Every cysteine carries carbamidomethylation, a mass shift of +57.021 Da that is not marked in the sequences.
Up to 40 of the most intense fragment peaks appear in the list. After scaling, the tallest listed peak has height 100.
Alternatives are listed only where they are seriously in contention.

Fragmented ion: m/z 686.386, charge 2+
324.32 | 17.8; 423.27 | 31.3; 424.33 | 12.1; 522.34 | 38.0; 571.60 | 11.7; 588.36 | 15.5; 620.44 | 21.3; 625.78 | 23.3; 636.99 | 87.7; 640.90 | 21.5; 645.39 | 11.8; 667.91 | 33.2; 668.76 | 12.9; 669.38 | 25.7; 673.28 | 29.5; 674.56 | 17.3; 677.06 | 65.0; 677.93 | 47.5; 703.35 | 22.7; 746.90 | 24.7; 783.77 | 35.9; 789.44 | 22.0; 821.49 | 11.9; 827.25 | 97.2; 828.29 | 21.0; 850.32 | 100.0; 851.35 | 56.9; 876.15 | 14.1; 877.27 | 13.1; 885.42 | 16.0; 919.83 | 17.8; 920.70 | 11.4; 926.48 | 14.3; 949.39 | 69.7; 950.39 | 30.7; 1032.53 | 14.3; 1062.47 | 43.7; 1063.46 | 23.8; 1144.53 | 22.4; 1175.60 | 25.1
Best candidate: VPILVFNGELDR
Certainty: confident, 99%
Mods: none | Matched intensity: 53% | Bonds covered: 6 of 11 | Species: Ceratopteris richardii | Neutral mass: 1370.757 Da | Order not shown by the fragments: N7-R12
Ions assigned:
703.35  y6
850.32  y7
949.39  y8
1062.47  y9
1175.60  y10
588.36  y10^2+
636.99  y11^2+
423.27  b4
522.34  b5
669.38  b6
677.06  parent-H2O^2+
424.33  b4 13C
851.35  y7 13C
950.39  y8 13C
1063.46  y9 13C

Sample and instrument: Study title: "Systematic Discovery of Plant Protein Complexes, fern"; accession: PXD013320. Taxonomy: Ceratopteris richardii. Sample details: run type: fraction series; material: frond extract; extract: native extract, size exclusion chromatography. Proteins were cut into peptides with trypsin. Instrument | Orbitrap Fusion. Fragment tolerance: 0.5 m/z.